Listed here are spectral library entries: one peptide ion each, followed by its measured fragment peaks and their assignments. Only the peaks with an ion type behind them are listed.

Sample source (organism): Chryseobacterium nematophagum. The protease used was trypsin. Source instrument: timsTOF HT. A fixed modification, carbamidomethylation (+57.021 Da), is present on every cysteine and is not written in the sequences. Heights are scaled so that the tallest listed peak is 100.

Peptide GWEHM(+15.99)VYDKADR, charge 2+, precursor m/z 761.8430
    (489.278, 4) y(4)
    (510.211, 2) b(4)
    (604.306, 2) y(5)
    (640.291, 2) y(10)(2+)
    (756.311, 1) b(6)
    (767.369, 3) y(6)
    (866.434, 3) y(7)
    (949.472, 2) y(8)-64
    (1013.470, 2) y(8)
    (1034.398, 2) b(8)
    (1086.534, 3) y(9)-64
    (1150.531, 8) y(9)
    (1215.573, 2) y(10)-64
    (1261.569, 2) y(10)-18
    (1279.575, 3) y(10)
    (1522.677, 100) prec
Chance of being right: 0.99

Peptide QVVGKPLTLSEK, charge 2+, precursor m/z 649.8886
    (285.192, 2) internal VGK
    (294.182, 1) internal PLT-18
    (309.193, 5) b(3)-18
    (310.176, 1) b(3)-17
    (312.191, 2) internal PLT
    (327.202, 5) b(3)
    (363.187, 9) y(3)
    (425.279, 3) internal PLTL
    (476.274, 5) y(4)
    (494.309, 6) b(5)-18
    (512.309, 2) b(10)(2+)
    (512.321, 2) b(5)
    (577.320, 11) y(5)
    (641.351, 2) internal PLTLSE
    (690.402, 3) y(6)
    (705.435, 2) b(7)-17
    (769.447, 5) y(7)-18
    (787.457, 100) y(7)
    (806.476, 1) b(8)-17
    (915.553, 9) y(8)
    (918.572, 3) b(9)-18
    (936.587, 2) b(9)
    (954.556, 2) y(9)-18
    (972.574, 45) y(9)
    (1006.605, 2) b(10)-17
    (1053.630, 1) y(10)-18
    (1071.642, 60) y(10)
    (1152.658, 2) b(11)
    (1170.713, 6) y(11)
    (1298.770, 60) prec
Chance of being right: 0.99